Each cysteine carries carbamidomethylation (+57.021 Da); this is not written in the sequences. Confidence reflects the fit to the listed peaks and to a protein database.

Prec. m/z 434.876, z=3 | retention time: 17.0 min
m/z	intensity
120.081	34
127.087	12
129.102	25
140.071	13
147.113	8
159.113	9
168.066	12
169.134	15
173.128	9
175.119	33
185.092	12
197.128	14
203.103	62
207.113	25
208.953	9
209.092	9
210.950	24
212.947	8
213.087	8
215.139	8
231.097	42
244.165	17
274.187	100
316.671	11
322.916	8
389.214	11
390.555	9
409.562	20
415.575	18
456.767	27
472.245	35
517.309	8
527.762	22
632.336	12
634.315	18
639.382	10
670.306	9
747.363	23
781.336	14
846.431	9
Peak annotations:
175.119: y1 +R
274.187: y2 +V
389.214: y3 +D
517.309: y4 +K
632.336: y5 +D
316.671: y5++
747.363: y6 +D
846.431: y7 +V
472.245: y8++ +P
231.097: b2 +TE
527.762: y9-H2O++
213.087: b2-H2O
203.103: a2
169.134: int PV-CO
197.128: int PV
670.306: int PVDDKD
Assignment: TEEPVDDKDVR
Confidence in the match: 0.99
PTMs: none
Explained intensity: 54%
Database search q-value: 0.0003
Measured neutral mass: 1301.606 Da

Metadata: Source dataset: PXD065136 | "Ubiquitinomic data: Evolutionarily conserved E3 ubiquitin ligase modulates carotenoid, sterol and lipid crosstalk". This one is from Phaffia rhodozyma. The study asks how the E3 ubiquitin ligase PTR1 regulates carotenoid, sterol and lipid metabolism in the astaxanthin-producing yeast Xanthophyllomyces dendrorhous. Ubiquitinated peptides from wild-type strain CBS 6938 cells were compared with those from a PTR1-disrupted mutant. Conditions of this sample: strain: CBS 6938; material: cells; time: 12 h culture; extract: K-ε-GG ubiquitin remnant peptide enrichment. The protease here was trypsin. The peptide ions were fragmented by HCD; the mass spectrometer was Q Exactive HF-X.